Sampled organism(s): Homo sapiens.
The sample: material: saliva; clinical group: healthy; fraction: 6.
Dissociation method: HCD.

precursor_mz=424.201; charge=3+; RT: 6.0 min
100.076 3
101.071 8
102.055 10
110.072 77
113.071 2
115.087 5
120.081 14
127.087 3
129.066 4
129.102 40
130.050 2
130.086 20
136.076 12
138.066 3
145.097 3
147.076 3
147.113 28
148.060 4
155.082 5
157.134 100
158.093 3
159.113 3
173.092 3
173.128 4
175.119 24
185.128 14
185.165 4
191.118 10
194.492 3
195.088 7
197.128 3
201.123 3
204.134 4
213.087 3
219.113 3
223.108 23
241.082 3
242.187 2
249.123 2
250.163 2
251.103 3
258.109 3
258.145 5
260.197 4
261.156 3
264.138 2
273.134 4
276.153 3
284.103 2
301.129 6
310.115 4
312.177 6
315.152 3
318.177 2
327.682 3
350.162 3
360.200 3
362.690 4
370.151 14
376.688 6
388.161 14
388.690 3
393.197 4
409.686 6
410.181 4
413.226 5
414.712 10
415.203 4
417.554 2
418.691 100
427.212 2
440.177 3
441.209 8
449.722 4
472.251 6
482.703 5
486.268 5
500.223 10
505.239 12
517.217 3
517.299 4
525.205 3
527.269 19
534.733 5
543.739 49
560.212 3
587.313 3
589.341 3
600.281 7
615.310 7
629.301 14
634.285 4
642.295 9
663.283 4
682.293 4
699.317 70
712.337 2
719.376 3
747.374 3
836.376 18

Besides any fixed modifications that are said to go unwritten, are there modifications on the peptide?
No, none to report.

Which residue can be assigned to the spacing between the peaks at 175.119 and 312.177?
The observed gap, 137.058, agrees with the residue mass of histidine (H), 137.059.

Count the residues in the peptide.
A total of 11 residues.

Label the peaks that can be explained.
y7++ 418.69, a2 157.13, imm. H 110.07, y6 699.32, y9++ 543.74, y1 175.12, internal-SY-CO 223.11, y4 527.27, y7 836.38, b6 629.30, internal-SYH 388.16, b2 185.13, internal-SYH-H2O 370.15, imm. Y 136.08, y8++ 500.22, y5 642.30, imm. Q 101.07, y10++ 600.28, internal-HG 195.09, y2 312.18, y7-H2O++ 409.69, internal-YH 301.13, y9-H2O++ 534.73, y6-NH3 682.29, internal-IS-CO 173.13, internal-YH-CO 273.13, y7-NH3++ 410.18, internal-HGD 310.12, y1-NH3 158.09, internal-IS 201.12, b6++ 315.15, internal-SY 251.10, y6++ 350.16, y4++ 264.14

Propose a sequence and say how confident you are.
#1 AISYHGDSQHR, 99%

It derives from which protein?
Ammonium transporter Rh type C (RHCG, Q9UBD6), residues 238 to 248.